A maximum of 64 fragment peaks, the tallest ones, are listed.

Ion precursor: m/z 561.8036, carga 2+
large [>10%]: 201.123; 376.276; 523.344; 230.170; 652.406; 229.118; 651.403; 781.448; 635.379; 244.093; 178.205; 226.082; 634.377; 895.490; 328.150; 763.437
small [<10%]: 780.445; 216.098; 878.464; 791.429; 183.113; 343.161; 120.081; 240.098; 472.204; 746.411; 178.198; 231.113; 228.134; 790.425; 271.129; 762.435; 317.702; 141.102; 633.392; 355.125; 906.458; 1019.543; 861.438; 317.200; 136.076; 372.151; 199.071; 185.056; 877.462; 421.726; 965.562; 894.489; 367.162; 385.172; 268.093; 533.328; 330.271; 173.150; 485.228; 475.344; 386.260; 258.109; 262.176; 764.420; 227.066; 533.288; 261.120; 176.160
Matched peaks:
ion	m/z
immonium F	120.081
a2	201.123
int NE-CO	216.098
int NE-H2O	226.082
int LN	228.134
b2	229.118
whole tag	230.170
int EQ-H2O	240.098
int NE	244.093
int EQ	258.109
b3	343.161
int NEQ	372.151
y1	376.276
b4	472.204
y2	523.344
y3-H2O	633.392
y3-NH3	634.377
y3	651.403
y4-H2O	762.435
y4	780.445
y5-NH3	877.462
y5	894.489
Proposed sequence: DLNEQFK[+229.1629]
How sure: high
Error: +0.6 ppm | Backbone bonds with an ion: 5 of 6 | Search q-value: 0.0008 | Protein match: Cullin-1 (Cul1, Q9WTX6) | Protein positions: 516-522 | Residues the ladder does not order: D1-L2

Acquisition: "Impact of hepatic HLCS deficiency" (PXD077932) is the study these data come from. This one is from Mus musculus. Experimental condition: run type: fraction series; material: liver; genotype: Hlcs floxed; time: 24 h fasted; tmt mix: eGFP-injected control and iCre-injected Hlcs liver knockout; fraction: 8. The proteins underwent trypsin digestion. Recorded with HCD fragmentation (instrument: Orbitrap Fusion Lumos).